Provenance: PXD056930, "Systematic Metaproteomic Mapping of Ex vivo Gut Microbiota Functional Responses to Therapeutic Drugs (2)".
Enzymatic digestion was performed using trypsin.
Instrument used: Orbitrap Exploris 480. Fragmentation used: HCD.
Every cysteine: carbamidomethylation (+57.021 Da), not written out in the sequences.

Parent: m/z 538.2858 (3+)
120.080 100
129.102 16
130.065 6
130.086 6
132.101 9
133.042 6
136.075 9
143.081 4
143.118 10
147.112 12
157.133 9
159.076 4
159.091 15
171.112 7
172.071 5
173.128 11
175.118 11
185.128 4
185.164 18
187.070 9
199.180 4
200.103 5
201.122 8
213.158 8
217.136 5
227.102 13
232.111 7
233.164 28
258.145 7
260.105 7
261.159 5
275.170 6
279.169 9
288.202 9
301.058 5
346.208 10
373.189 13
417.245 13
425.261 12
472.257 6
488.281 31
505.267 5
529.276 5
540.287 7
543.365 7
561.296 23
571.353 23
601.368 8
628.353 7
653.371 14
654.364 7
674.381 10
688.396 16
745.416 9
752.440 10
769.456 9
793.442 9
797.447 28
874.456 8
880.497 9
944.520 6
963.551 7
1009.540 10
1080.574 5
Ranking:
  FLGNTAEQVIDHLR (prob. 0.99)
Molecular formula: C71H113N21O22
Mass error: -0.8 ppm
Share of listed intensity explained: 30%
Bond coverage: 10 of 13
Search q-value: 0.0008
Precursor neutral mass: 1611.836 Da
Cleavage: one end was not made by the enzyme
Order not shown by the fragments: F1-L2, G3-T5
Assigned peaks:
120.080 100 imm F
129.102 16 none
130.065 6 none
130.086 6 none
132.101 9 none
133.042 6 none
136.075 9 none
143.081 4 none
143.118 10 none
147.112 12 none
157.133 9 none
159.076 4 none
159.091 15 none
171.112 7 none
172.071 5 none
173.128 11 none
175.118 11 y1
185.128 4 none
185.164 18 none
187.070 9 none
199.180 4 none
200.103 5 none
201.122 8 none
213.158 8 none
217.136 5 none
227.102 13 none
232.111 7 none
233.164 28 a2
258.145 7 none
260.105 7 none
261.159 5 b2
275.170 6 none
279.169 9 none
288.202 9 y2
301.058 5 none
346.208 10 none
373.189 13 none
417.245 13 none
425.261 12 y3
472.257 6 none
488.281 31 none
505.267 5 none
529.276 5 none
540.287 7 y4
543.365 7 none
561.296 23 none
571.353 23 none
601.368 8 none
628.353 7 none
653.371 14 y5
654.364 7 none
674.381 10 none
688.396 16 none
745.416 9 none
752.440 10 y6
769.456 9 none
793.442 9 none
797.447 28 none
874.456 8 none
880.497 9 y7
944.520 6 none
963.551 7 none
1009.540 10 y8
1080.574 5 y9